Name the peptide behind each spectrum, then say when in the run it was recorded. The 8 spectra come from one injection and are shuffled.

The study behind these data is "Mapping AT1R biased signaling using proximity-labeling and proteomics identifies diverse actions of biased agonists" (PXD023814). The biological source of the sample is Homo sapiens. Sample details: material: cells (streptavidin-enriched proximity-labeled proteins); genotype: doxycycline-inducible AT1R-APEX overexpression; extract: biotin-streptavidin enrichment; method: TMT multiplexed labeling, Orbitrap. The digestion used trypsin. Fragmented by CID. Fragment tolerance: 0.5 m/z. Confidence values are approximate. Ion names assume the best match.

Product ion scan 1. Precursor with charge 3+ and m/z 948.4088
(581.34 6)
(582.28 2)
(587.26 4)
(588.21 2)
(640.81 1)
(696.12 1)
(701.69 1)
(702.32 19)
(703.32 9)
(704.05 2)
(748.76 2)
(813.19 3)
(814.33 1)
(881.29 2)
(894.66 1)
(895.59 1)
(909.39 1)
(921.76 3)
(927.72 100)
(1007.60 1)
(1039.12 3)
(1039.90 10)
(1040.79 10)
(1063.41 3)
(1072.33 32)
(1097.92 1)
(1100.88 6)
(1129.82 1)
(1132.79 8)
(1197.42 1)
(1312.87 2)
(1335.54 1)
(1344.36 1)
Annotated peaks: 581.34 = y4, 587.26 = b3 +[TMT6plex]-ELD, 702.32 = b4 +D, 813.19 = b11^2, 1039.12 = b15^2, 582.28 = y4 isotope, 588.21 = b3 isotope, 703.32 = b4 isotope
Assignment: [TMT6plex]-ELDDYREESEEYM[Oxidation]AAADEYNR (0.99)
Elution time: 31.5 minutes

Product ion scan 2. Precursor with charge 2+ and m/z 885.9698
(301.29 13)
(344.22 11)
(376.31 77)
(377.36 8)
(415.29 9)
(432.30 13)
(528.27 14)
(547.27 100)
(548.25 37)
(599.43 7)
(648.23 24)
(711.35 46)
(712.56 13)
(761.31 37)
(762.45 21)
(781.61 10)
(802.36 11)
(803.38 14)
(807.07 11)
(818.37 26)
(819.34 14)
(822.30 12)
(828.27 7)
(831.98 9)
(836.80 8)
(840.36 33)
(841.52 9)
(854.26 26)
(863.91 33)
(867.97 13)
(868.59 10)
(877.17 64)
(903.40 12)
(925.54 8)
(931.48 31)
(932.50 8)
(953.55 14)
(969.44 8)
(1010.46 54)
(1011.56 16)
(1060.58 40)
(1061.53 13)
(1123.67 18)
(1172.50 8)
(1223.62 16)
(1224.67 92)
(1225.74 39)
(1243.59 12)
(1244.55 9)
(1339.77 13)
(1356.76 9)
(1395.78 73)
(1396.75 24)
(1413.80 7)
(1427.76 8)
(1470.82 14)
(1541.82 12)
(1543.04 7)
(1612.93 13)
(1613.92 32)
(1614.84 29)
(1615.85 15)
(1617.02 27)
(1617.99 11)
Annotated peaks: 376.31 = y1 +K[TMT6plex], 711.35 = y4 +YGD, 840.36 = y5 +E, 953.55 = y6 +I, 1010.46 = y7 +G, 1123.67 = y8 +L, 1224.67 = y9 +T, 1339.77 = y10 +D, 1470.82 = y11 +M, 301.29 = b1 +[TMT6plex]-A, 432.30 = b2 +M, 547.27 = b3 +D, 648.23 = b4 +T, 761.31 = b5 +L, 818.37 = b6 +G, 931.48 = b7 +I, 1060.58 = b8 +E, 1223.62 = b9 +Y, 1395.78 = b11 +GD, 822.30 = y5-H2O, 877.17 = p-H2O^2, 377.36 = y1 isotope, 762.45 = b5 isotope, 819.34 = b6 isotope, 841.52 = y5 isotope, 932.50 = b7 isotope, 1011.56 = y7 isotope, 1061.53 = b8 isotope, 1225.74 = y9 isotope, 1396.75 = b11 isotope
Assignment: [TMT6plex]-AMDTLGIEYGDK[TMT6plex] (0.99)
Elution time: 43.3 minutes

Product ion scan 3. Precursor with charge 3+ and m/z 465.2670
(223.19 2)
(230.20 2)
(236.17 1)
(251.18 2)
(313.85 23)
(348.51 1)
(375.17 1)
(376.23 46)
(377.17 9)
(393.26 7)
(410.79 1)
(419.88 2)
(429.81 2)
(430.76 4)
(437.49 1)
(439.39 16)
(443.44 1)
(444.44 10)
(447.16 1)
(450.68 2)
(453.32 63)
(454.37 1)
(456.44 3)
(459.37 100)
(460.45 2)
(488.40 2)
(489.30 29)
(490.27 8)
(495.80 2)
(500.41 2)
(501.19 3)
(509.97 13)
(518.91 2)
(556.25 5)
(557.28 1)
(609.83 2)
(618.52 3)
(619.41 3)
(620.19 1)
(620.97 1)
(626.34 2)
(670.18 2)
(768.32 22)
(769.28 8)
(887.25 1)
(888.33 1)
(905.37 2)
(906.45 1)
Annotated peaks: 376.23 = y1 +K[TMT6plex], 489.30 = y2 +I, 313.85 = y3^2 +H, 419.88 = y5^2 +PD, 393.26 = b1 +[TMT6plex]-Y, 556.25 = b2 +Y, 768.32 = b4 +PD, 905.37 = b5 +H, 453.32 = b5^2, 509.97 = b6^2 +I, 444.44 = b5-H2O^2, 459.37 = p-H2O^3, 377.17 = y1 isotope, 490.27 = y2 isotope, 557.28 = b2 isotope, 769.28 = b4 isotope, 906.45 = b5 isotope
Assignment: [TMT6plex]-YYPDHIK[TMT6plex] (0.99)
Elution time: 13.9 minutes

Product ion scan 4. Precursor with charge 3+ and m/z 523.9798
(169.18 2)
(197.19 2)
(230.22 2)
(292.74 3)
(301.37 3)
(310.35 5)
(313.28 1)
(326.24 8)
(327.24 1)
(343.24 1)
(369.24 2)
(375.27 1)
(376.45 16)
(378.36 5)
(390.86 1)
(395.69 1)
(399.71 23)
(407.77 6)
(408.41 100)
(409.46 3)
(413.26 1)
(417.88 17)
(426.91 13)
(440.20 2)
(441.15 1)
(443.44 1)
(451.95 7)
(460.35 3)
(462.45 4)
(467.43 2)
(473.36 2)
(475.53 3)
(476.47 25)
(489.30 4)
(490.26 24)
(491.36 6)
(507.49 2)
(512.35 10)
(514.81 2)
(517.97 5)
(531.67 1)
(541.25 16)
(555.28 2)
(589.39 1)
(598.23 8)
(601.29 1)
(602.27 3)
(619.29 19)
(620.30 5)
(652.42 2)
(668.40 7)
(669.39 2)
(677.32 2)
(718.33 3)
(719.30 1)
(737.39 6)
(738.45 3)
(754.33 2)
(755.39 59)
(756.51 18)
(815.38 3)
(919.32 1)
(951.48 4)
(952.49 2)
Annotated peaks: 490.26 = y2 +NK[TMT6plex], 619.29 = y3 +E, 718.33 = y4 +V, 815.38 = y5 +P, 408.41 = y5^2, 451.95 = y6^2 +S, 440.20 = b2 +[TMT6plex]-LP, 668.40 = b4 +DL, 755.39 = b5 +S, 378.36 = b5^2, 426.91 = b6^2 +P, 951.48 = b7 +V, 476.47 = b7^2, 541.25 = b8^2 +E, 602.27 = y3-NH3, 737.39 = b5-H2O, 369.24 = b5-H2O^2, 417.88 = b6-H2O^2, 467.43 = b7-H2O^2, 399.71 = y5-NH3^2 or y5-H2O^2, 491.36 = y2 isotope, 620.30 = y3 isotope, 669.39 = b4 isotope, 719.30 = y4 isotope, 738.45 = b5-H2O isotope, 756.51 = b5 isotope, 952.49 = b7 isotope
Assignment: [TMT6plex]-LPDLSPVENK[TMT6plex] (0.99)
Elution time: 46.4 minutes

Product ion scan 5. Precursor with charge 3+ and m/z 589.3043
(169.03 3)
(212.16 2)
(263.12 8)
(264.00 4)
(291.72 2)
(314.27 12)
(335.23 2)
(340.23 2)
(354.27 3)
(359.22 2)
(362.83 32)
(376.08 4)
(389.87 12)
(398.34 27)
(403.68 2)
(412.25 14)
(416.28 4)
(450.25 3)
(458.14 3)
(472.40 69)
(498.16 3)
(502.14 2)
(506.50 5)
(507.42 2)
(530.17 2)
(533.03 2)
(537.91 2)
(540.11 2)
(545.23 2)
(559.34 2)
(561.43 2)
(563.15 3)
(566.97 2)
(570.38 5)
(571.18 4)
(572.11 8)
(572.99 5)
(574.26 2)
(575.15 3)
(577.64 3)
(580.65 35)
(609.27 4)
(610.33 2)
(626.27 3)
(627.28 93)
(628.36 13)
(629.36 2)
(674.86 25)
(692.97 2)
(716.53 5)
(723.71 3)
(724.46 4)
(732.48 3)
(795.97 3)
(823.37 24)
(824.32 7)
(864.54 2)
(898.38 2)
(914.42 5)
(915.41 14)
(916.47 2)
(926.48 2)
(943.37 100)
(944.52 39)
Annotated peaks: 335.23 = y2 +C[Carbamidomethyl]R, 732.48 = y5 +FIH, 943.37 = y7 +PN, 570.38 = y9^2 +PV, 416.28 = b2 +[TMT6plex]-GE, 314.27 = b4^2 +PN, 724.46 = b5 +P, 362.83 = b5^2, 823.37 = b6 +V, 412.25 = b6^2, 716.53 = b11^2, 398.34 = b2-H2O, 609.27 = b4-H2O, 472.40 = y7^2 or y3, 627.28 = b4 or y10^2, 824.32 = b6 isotope, 944.52 = y7 isotope
Assignment: [TMT6plex]-GEPNPVPNFIHC[Carbamidomethyl]R (0.99)
Elution time: 26.1 minutes

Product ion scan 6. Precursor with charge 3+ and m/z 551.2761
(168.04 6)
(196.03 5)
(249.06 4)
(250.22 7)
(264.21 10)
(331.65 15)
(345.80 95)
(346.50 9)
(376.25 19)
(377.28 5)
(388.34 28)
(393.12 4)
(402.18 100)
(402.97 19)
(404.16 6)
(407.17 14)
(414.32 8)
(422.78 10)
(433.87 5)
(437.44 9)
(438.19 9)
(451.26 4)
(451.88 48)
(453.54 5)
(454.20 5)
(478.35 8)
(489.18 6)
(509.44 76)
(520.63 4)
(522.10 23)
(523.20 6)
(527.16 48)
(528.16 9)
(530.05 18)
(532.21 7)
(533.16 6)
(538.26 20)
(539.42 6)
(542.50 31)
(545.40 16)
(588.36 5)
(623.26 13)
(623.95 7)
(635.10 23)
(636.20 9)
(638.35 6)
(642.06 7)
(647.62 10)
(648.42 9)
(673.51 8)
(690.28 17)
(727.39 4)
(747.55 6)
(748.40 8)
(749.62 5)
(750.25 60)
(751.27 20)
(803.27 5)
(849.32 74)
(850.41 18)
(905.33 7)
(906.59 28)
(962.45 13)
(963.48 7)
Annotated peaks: 407.17 = y3 +TMR, 522.10 = y4 +D, 635.10 = y5 +L, 750.25 = y6 +D, 849.32 = y7 +V, 962.45 = y8 +L, 527.16 = b2 +[TMT6plex]-C[Carbamidomethyl]H, 264.21 = b2^2, 690.28 = b3 +Y, 345.80 = b3^2, 803.27 = b4 +L, 402.18 = b4^2, 451.88 = b5^2 +V, 509.44 = b6^2 +D, 545.40 = p-H2O^3, 523.20 = y4 isotope, 528.16 = b2 isotope, 636.20 = y5 isotope, 751.27 = y6 isotope, 850.41 = y7 isotope, 963.48 = y8 isotope
Assignment: [TMT6plex]-C[Carbamidomethyl]HYLVDLDTMR (0.99)
Elution time: 32.0 minutes

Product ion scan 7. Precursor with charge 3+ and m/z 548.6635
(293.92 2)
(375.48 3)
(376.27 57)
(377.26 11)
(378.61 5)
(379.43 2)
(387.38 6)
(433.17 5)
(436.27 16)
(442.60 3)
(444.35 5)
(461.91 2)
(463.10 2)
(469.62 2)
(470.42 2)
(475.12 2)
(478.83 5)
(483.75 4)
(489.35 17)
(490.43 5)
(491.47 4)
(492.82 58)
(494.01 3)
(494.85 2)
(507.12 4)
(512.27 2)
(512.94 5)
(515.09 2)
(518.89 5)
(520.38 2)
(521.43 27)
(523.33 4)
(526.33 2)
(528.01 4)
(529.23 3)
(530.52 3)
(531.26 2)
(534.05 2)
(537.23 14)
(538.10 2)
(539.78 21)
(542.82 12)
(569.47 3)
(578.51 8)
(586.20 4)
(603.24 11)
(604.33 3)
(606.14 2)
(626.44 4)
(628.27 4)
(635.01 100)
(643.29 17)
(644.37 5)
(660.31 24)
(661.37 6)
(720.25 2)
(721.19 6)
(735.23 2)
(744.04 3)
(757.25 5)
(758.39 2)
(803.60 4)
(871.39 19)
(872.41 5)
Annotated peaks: 376.27 = y1 +K[TMT6plex], 489.35 = y2 +L, 603.24 = y3 +N, 660.31 = y4 +G, 628.27 = b4, 757.25 = b5 +E, 871.39 = b6 +N, 436.27 = b6^2, 492.82 = b7^2 +L, 521.43 = b8^2 +G, 578.51 = b9^2 +N, 635.01 = b10^2 +L, 643.29 = y4-NH3, 542.82 = p-H2O^3, 377.26 = y1 isotope, 490.43 = y2 isotope, 604.33 = y3 isotope, 644.37 = y4-NH3 isotope, 661.37 = y4 isotope, 758.39 = b5 isotope, 872.41 = b6 isotope
Assignment: [TMT6plex]-GVEIENLGNLK[TMT6plex] (0.99)
Elution time: 50.4 minutes

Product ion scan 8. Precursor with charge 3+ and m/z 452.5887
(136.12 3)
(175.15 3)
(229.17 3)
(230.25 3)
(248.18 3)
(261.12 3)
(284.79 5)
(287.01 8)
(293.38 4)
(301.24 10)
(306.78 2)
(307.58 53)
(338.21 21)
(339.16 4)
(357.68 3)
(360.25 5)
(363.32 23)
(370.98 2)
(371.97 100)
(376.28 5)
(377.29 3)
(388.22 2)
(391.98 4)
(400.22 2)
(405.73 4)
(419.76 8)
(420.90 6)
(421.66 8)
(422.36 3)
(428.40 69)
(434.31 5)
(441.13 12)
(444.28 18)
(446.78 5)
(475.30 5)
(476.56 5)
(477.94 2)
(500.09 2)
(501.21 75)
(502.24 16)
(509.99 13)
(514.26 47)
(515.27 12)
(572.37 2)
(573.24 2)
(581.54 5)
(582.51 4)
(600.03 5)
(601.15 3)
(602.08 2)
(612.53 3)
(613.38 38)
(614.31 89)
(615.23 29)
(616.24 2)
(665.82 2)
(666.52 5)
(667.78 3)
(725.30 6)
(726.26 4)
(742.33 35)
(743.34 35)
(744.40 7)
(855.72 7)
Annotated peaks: 175.15 = y1 +R, 338.21 = y2 +Y, 501.21 = y3 +Y, 614.31 = y4 +L, 421.66 = y6^2 +VE, 400.22 = b2 +[TMT6plex]-VA, 613.38 = b4 +NV, 742.33 = b5 +E, 428.40 = b6^2 +L, 509.99 = b7^2 +Y, 301.24 = a1, 307.58 = y4^2 or b4^2, 371.97 = b5^2 or y5^2, 514.26 = b3 or y8^2, 136.12 = imm. Y, 502.24 = y3 isotope, 615.23 = y4 isotope
Assignment: [TMT6plex]-VANVELYYR (0.99)
Elution time: 31.5 minutes